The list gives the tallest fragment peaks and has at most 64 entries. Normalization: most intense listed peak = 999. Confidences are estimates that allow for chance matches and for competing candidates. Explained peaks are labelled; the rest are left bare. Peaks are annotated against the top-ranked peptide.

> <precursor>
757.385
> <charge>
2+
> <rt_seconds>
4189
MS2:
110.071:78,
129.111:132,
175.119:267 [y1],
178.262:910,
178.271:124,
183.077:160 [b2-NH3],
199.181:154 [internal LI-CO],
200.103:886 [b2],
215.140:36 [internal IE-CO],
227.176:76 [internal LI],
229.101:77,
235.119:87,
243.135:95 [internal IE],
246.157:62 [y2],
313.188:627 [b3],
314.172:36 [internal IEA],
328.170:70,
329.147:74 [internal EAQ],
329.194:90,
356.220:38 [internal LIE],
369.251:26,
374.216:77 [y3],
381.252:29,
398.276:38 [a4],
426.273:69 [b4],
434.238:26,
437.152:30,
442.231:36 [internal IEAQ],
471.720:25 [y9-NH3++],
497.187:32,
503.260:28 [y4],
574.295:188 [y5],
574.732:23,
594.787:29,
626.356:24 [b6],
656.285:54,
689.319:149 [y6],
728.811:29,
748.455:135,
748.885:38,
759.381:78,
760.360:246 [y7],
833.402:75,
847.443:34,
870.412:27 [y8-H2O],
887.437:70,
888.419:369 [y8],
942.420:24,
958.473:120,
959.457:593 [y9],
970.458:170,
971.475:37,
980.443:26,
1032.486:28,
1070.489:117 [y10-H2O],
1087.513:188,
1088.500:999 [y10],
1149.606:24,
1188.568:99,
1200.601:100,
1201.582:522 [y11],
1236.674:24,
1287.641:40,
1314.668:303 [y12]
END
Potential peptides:
* AQLIEAQAN[Deamidated]AEQAR - confident
Backbone bonds with an ion: 12 of 13; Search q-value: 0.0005; Protein match: HlyD family secretion protein (RHE_CH03298, Q2K524); Taxon: Rhizobium etli; Order not shown by the fragments: A1-Q2

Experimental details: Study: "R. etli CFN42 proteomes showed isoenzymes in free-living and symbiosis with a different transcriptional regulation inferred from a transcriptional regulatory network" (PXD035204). The sample was obtained from Rhizobium etli CFN 42. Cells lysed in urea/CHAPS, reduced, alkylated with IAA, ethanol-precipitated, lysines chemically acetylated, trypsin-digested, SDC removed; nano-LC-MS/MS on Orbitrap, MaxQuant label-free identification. The sample: strain: CFN42; material: free-living cells; setting: free-living culture; time: 6 h growth; medium: minimal medium with ammonium chloride and succinate. The digest was prepared with trypsin. The instrument was LTQ, and the fragmentation method was HCD.